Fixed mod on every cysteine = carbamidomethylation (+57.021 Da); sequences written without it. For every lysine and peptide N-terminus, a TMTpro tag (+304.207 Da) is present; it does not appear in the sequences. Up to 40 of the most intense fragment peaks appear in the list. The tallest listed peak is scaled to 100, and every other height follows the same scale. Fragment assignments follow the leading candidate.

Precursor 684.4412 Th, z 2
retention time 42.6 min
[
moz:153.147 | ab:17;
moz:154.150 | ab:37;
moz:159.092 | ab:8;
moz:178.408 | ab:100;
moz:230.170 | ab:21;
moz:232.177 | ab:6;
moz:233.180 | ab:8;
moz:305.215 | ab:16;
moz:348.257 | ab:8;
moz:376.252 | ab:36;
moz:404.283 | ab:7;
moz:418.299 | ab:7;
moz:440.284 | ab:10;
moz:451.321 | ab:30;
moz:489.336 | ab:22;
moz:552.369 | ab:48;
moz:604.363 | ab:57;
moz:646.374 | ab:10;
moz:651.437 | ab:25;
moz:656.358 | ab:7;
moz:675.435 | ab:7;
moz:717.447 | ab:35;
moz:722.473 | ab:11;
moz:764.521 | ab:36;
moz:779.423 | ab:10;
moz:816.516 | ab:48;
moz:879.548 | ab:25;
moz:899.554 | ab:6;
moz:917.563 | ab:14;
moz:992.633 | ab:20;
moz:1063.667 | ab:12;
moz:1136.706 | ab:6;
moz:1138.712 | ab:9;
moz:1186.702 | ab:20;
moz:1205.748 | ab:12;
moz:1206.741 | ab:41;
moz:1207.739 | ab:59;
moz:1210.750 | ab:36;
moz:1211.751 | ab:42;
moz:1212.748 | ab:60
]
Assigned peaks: 451.32 -> y1 | 552.37 -> y2 | 651.44 -> y3 | 764.52 -> y4 | 879.55 -> y5 | 992.63 -> y6 | 376.25 -> b1 | 489.34 -> b2 | 604.36 -> b3 | 717.45 -> b4 | 816.52 -> b5 | 917.56 -> b6 | 899.55 -> b6-H2O | 348.26 -> a1 | 675.44 -> parent-H2O²⁺ | 305.22 -> tag ion
Best hit: AIDLVTK [confident]
Elemental formula: C50[13C]14H112N10[15N]4O17
Calculated monoisotopic mass: 1366.8681 Da
Error: -0.2 ppm
Explained intensity: 44%
Bonds covered: 6 of 6
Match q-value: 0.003
Organism: Homo sapiens
Observed mass: 1366.868 Da
Order not fixed by the main ion series: none

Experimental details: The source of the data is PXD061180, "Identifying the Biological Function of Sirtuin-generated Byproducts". Organism(s): Homo sapiens. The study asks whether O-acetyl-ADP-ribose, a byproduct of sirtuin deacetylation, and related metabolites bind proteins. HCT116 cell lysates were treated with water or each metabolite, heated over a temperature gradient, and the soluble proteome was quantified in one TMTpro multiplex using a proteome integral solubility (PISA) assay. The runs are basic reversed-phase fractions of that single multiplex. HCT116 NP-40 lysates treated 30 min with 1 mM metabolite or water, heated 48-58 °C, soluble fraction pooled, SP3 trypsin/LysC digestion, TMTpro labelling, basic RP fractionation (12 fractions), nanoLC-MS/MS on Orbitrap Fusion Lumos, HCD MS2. Conditions of this sample: strain: HCT116; material: cell lysate; extract: soluble fraction after 48-58 °C heat gradient; multiplexed treatments: water control, O-acetyl-ADP-ribose, ADP-ribose, nicotinamide, NAD, AMP (1 mM each). Enzyme: trypsin. MS instrument: Orbitrap Fusion Lumos | fragmentation: HCD.